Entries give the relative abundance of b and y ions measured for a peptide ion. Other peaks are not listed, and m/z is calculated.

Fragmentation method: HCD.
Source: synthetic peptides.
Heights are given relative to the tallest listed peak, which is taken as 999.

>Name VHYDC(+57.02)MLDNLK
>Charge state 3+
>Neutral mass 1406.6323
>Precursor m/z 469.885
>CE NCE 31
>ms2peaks
147.113  155 = y1
237.135  362 = b2
258.116  35 = b4(2+)
260.197  146 = y2
301.679  52 = y5(2+)
338.131  43 = b5(2+)
367.199  9 = y6(2+)
374.240  222 = y3
400.198  133 = b3
489.267  777 = y4
515.225  256 = b4
602.351  999 = y5
675.255  683 = b5
733.391  129 = y6
806.296  203 = b6

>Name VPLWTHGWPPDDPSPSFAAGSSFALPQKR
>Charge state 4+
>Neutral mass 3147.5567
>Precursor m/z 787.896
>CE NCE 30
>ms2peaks
175.119  197 = y1
197.128  180 = b2
264.666  75 = y4(2+)
303.214  24 = y2
310.213  76 = b3
321.208  28 = y5(2+)
356.727  34 = y6(2+)
430.261  58 = y7(2+)
473.777  60 = y8(2+)
489.253  126 = b8(2+)
496.292  37 = b4
517.293  59 = y9(2+)
521.947  136 = y15(3+)
528.325  999 = y4
537.780  86 = b9(2+)
545.804  86 = y10(2+)
597.340  39 = b5
616.841  150 = y12(2+)
641.409  259 = y5
690.375  110 = y13(2+)
692.345  137 = y20(3+)
701.333  62 = b12(2+)
712.446  401 = y6
724.695  296 = y21(3+)
733.891  112 = y14(2+)
734.398  167 = b6
782.418  493 = y15(2+)
791.420  186 = b7
825.934  148 = y16(2+)
859.515  253 = y7
874.460  386 = y17(2+)
885.418  24 = b16(2+)
931.973  57 = y18(2+)
946.547  255 = y8
977.499  545 = b8
989.487  24 = y19(2+)
994.471  23 = b18(2+)
1033.579  157 = y9
1038.013  117 = y20(2+)
1074.552  45 = b9
1086.540  210 = y21(2+)
1090.600  391 = y10
1161.637  293 = y11
1232.675  173 = y12
1379.743  45 = y13
1401.659  95 = b12
1466.775  27 = y14
1563.828  55 = y15
1747.913  28 = y17

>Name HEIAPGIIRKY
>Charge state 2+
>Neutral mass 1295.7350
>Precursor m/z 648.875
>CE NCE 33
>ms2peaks
182.081  734 = y1
267.109  971 = b2
380.193  245 = b3
451.230  210 = b4
846.520  708 = y7
917.557  396 = y8
1030.641  999 = y9
1159.683  403 = y10

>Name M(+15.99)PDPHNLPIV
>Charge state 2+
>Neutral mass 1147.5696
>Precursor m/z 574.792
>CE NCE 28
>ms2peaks
118.086  192 = y1
231.170  94 = y2
245.095  84 = b2
328.223  731 = y3
354.642  256 = b6(2+)
360.122  117 = b3
411.184  946 = b7(2+)
459.711  692 = b8(2+)
516.253  195 = b9(2+)
708.277  103 = b6
821.361  999 = b7
1001.541  60 = y9
1031.498  164 = b9

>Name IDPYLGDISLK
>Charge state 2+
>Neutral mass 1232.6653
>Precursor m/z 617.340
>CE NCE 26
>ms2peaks
147.113  7 = y1
229.118  69 = b2
260.197  4 = y2
326.171  5 = b3
347.229  8 = y3
373.226  1 = y7(2+)
454.758  5 = y8(2+)
460.313  18 = y4
489.234  18 = b4
503.284  999 = y9(2+)
560.798  52 = y10(2+)
575.340  6 = y5
602.318  15 = b5
632.361  91 = y6
659.340  3 = b6
745.445  92 = y7
774.367  1 = b7
887.451  1 = b8
908.509  38 = y8
974.483  1 = b9
1005.562  103 = y9
1087.567  1 = b10
1120.589  14 = y10

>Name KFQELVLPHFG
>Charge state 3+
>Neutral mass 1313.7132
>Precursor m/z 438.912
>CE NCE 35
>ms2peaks
202.618  8 = b3(2+)
223.108  66 = y2
229.113  52 = y4(2+)
267.140  28 = b4(2+)
276.171  104 = b2
285.655  42 = y5(2+)
323.682  11 = b5(2+)
360.167  747 = y3
404.229  163 = b3
457.219  999 = y4
533.272  543 = b4
570.303  221 = y5
646.356  388 = b5
669.372  77 = y6
745.424  199 = b6
782.456  5 = y7

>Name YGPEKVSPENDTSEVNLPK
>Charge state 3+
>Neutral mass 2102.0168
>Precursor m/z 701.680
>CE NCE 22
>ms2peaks
147.113  27 = y1
221.092  175 = b2
244.166  486 = y2
357.250  81 = y3
381.195  28 = b7(2+)
393.721  65 = y7(2+)
429.721  32 = b8(2+)
444.245  107 = y8(2+)
447.187  58 = b4
471.293  199 = y4
494.243  239 = b9(2+)
501.759  25 = y9(2+)
551.264  276 = b10(2+)
558.780  181 = y10(2+)
570.361  286 = y5
575.282  28 = b5
608.778  682 = b11(2+)
659.302  787 = b12(2+)
671.828  550 = y12(2+)
674.351  158 = b6
699.404  364 = y6
702.818  151 = b13(2+)
715.344  231 = y13(2+)
761.383  433 = b7
764.878  32 = y14(2+)
767.339  145 = b14(2+)
786.436  999 = y7
816.873  119 = b15(2+)
828.926  75 = y15(2+)
873.894  149 = b16(2+)
887.483  571 = y8
893.447  37 = y16(2+)
930.437  492 = b17(2+)
941.973  578 = y17(2+)
970.484  581 = y18(2+)
987.478  323 = b9
1002.510  309 = y9
1101.521  74 = b10
1116.553  250 = y10
1216.548  109 = b11

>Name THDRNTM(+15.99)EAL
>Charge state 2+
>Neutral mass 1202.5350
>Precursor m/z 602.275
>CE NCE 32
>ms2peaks
132.102  117 = y1
203.139  98 = y2
239.114  286 = b2
312.646  9 = b5(2+)
332.182  8 = y3
363.170  168 = b6(2+)
436.688  440 = b7(2+)
501.209  999 = b8(2+)
536.727  394 = b9(2+)
551.751  96 = y9(2+)
580.265  10 = y5
624.285  51 = b5
725.333  73 = b6
850.409  35 = y7
872.368  109 = b7
965.436  188 = y8
1001.411  102 = b8
1072.448  45 = b9

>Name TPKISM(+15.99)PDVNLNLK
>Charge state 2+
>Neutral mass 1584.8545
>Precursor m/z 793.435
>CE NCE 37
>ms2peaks
147.113  799 = y1
199.108  341 = b2
260.197  437 = y2
327.203  999 = b3
374.240  436 = y3
440.287  691 = b4
443.721  223 = b8(2+)
487.324  204 = y4
527.319  85 = b5
601.367  345 = y5
674.354  213 = b6
700.435  295 = y6
886.434  106 = b8
912.515  691 = y8
1146.582  258 = y10

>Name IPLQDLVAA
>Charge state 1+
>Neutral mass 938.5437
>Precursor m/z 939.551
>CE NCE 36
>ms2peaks
211.144  770 = b2
324.228  140 = b3
452.287  131 = b4
567.314  999 = b5
680.398  131 = b6
779.466  27 = b7

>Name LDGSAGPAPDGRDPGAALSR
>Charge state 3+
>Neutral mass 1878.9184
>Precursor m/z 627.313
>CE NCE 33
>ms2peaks
175.119  95 = y1
229.118  395 = b2
262.151  17 = y2
286.140  179 = b3
336.195  24 = y7(2+)
373.172  63 = b4
375.235  14 = y3
444.209  27 = b5
446.272  22 = y4
471.759  5 = y9(2+)
500.270  548 = y10(2+)
517.309  11 = y5
557.784  30 = y11(2+)
574.331  15 = y6
606.310  480 = y12(2+)
641.829  90 = y13(2+)
669.320  12 = b8
671.383  604 = y7
690.355  769 = y14(2+)
718.866  999 = y15(2+)
754.384  432 = y16(2+)
786.410  14 = y8
797.900  107 = y17(2+)
826.411  440 = y18(2+)
881.400  3 = b10
883.924  282 = y19(2+)
999.533  8 = y10
1209.549  3 = b13

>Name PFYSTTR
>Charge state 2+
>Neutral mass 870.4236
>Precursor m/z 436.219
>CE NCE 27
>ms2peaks
175.119  36 = y1
245.128  274 = b2
276.167  13 = y2
377.214  37 = y3
387.693  5 = y6(2+)
408.192  30 = b3
464.246  243 = y4
495.224  5 = b4
627.310  999 = y5
774.378  642 = y6

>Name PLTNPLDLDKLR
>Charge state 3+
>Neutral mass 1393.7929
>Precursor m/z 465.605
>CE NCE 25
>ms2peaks
175.119  36 = y1
208.653  37 = y3(2+)
211.144  210 = b2
266.166  21 = y4(2+)
288.203  39 = y2
312.192  49 = b3
322.708  170 = y5(2+)
380.222  44 = y6(2+)
416.298  89 = y3
426.235  474 = b4
436.764  15 = y7(2+)
485.290  623 = y8(2+)
523.287  105 = b5
531.325  178 = y4
542.311  208 = y9(2+)
592.835  999 = y10(2+)
610.848  5 = b11(2+)
636.372  15 = b6
644.409  161 = y5
649.377  476 = y11(2+)
751.398  113 = b7
759.436  531 = y6
872.520  38 = y7
969.573  167 = y8
979.509  16 = b9
1083.616  16 = y9
1220.688  3 = b11